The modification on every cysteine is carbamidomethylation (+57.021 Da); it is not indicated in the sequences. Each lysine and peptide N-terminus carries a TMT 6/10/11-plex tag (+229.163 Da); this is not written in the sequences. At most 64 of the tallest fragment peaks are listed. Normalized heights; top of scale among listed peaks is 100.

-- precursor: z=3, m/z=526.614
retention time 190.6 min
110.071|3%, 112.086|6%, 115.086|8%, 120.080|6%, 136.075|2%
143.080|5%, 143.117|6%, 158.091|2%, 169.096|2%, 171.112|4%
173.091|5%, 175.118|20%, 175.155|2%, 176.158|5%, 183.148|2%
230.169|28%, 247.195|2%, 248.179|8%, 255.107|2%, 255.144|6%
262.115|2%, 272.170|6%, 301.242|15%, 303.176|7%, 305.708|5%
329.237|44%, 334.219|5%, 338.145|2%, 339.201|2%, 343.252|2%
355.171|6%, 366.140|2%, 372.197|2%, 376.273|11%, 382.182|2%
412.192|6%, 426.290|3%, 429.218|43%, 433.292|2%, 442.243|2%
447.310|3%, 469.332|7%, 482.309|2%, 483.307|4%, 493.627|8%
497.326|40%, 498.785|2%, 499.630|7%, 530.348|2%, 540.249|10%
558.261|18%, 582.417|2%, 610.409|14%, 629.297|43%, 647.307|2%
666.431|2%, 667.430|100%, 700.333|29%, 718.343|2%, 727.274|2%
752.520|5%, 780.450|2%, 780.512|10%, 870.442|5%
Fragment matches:
- 112.086: imm R-NH3
- 115.086: internal AA-CO
- 143.080: internal AA
- 143.117: internal LG-CO
- 158.091: y(1)-NH3
- 169.096: internal PA
- 171.112: internal LG
- 175.118: y(1)
- 230.169: whole tag
- 301.242: a(1)
- 303.176: y(2)
- 329.237: b(1)
- 339.201: internal PALG
- 372.197: y(3)-H3PO4
- 426.290: b(2)
- 429.218: y(4)-H3PO4
- 469.332: a(3)
- 497.326: b(3)
- 558.261: y(5)-H3PO4
- 582.417: a(4)
- 610.409: b(4)
- 629.297: y(6)-H3PO4
- 667.430: b(5)
- 700.333: y(7)-H3PO4
- 727.274: y(6)
- 752.520: a(6)
- 780.512: b(6)
- 870.442: y(9)-H3PO4
Putative IDs:
* VPALGLAAEGS(+79.97)QR [0.99]
Monoisotopic mass: 1576.8177 Da
Explained intensity: 77%
Cleavages seen: 9 of 12
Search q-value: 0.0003
Organism: Chlamydomonas reinhardtii
Neutral mass: 1576.820 Da
Order not fixed by the main ion series: A8-S11

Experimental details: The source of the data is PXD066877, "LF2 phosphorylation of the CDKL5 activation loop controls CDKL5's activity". The specimen is from Chlamydomonas reinhardtii. Conditions of this sample: method: TMT 6-plex, Q Exactive Plus. The sample was digested using trypsin. Fragmentation = HCD.